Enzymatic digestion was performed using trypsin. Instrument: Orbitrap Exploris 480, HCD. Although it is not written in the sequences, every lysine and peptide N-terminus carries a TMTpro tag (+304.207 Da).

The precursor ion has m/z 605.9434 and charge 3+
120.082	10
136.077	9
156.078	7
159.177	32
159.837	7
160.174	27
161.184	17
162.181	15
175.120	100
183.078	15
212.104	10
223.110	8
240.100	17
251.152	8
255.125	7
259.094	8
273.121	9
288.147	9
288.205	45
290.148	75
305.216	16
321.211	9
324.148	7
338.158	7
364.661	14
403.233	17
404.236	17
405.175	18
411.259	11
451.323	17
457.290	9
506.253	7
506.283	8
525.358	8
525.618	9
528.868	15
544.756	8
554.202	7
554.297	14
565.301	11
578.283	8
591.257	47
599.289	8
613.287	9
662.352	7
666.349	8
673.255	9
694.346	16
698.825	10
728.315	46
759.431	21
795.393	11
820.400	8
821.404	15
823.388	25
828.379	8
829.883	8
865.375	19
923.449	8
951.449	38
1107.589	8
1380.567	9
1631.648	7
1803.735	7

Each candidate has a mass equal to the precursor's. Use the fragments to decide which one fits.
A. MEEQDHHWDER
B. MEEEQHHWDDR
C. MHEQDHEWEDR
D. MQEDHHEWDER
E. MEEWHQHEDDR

Candidate B: MEEEQHHWDDR. The matched b and y ions number 4 for A, 14 for B, 3 for C, 2 for D and 6 for E.

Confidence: 0.99
Labelled peaks: {"175.120": "y1+", "259.094": "int EE", "273.121": "y2-NH3+", "290.148": "y2+", "305.216": "cleaved tag", "324.148": "int HW", "364.661": "y5++", "405.175": "y3+", "544.756": "b6++", "554.202": "int HWDD", "565.301": "b2+", "591.257": "y4+", "613.287": "b7++", "666.349": "a3+", "694.346": "b3+", "728.315": "y5+", "795.393": "a4+", "823.388": "b4+", "865.375": "y6+", "923.449": "a5+", "951.449": "b5+", "1380.567": "y10+"}